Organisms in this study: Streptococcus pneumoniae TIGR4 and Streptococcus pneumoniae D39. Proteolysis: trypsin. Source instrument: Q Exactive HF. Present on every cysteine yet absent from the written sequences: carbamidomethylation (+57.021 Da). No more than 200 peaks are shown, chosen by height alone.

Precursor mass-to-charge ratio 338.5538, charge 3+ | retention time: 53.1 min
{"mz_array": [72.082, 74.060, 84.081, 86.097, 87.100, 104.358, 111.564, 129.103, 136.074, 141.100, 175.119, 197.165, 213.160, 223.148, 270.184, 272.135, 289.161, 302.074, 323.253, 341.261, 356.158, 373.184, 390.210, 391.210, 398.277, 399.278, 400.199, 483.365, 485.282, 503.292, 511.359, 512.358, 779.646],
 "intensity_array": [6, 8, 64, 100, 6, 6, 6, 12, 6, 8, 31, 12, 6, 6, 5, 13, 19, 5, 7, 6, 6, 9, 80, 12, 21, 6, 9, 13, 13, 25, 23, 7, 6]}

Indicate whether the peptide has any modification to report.
Nope.

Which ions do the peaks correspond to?
* 175.12 = y1
* 289.16 = y2
* 390.21 = y3
* 503.29 = y4
* 341.26 = b3
* 398.28 = b4
* 511.36 = b5
* 272.14 = y2-NH3
* 373.18 = y3-NH3
* 485.28 = y4-H2O
* 483.37 = a5
* 213.16 = int(LV)
* 72.08 = immonium V
* 74.06 = immonium T
* 84.08 = immonium K-NH3
* 86.10 = immonium L/I
* 87.10 = immonium L/I iso1
* 391.21 = y3 iso1
* 399.28 = b4 iso1
* 512.36 = b5 iso1

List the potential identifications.
KLVGILTNR [99%]